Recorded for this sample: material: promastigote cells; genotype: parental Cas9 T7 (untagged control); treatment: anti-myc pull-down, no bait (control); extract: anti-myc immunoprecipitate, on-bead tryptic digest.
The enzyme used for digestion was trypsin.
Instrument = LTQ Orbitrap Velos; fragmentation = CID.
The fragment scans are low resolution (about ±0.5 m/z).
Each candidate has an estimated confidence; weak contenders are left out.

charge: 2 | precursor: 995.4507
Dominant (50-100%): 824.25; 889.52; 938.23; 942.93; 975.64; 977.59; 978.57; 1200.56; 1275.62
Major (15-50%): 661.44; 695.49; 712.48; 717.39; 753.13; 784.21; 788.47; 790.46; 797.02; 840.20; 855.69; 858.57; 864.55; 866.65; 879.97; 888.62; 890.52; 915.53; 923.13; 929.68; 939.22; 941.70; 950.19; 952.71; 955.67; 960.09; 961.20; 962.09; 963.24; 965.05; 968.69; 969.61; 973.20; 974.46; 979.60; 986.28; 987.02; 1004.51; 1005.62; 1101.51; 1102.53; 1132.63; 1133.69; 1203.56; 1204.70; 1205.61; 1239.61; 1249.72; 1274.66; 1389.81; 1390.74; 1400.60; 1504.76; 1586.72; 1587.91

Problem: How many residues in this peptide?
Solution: 20 residues in total.

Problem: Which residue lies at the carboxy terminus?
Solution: Residue: lysine (K).

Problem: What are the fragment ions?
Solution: 938.23 (y19^2) | 824.25 (y17^2) | 889.52 (y9) | 1200.56 (b12) | 1504.76 (y15) | 1132.63 (y11) | 661.44 (y7) | 1203.56 (y12) | 1274.66 (y13) | 753.13 (y15^2) | 858.57 (b9) | 1204.70 (y12+i) | 1389.81 (y14) | 1101.51 (b11) | 890.52 (y9+i) | 1004.51 (y10) | 790.46 (y8) | 695.49 (y14^2) | 888.62 (y18^2) | 788.47 (y16^2) | 1005.62 (y10+i) | 1133.69 (y11+i) | 1400.60 (b14) | 1586.72 (b16) | 1390.74 (y14+i)

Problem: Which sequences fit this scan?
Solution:
#1 DVEAADDAAKDVEAADDAAK [99%]

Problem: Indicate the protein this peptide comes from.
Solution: Hypothetical_protein_-_conserved (LINF_230018500, A0A6L0XE70), residues 53 to 72.

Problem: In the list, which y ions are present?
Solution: y7, y8, y9, y10, y11, y12, y13, y14, y15, y16, y17, y18 and y19.

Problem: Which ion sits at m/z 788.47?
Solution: m/z: 788.47 | Ion: y16^2 | Description: the last 16 residues (ADDAAKDVEAADDAAK), charge 2+

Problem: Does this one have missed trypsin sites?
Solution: It contains 1, located after K10.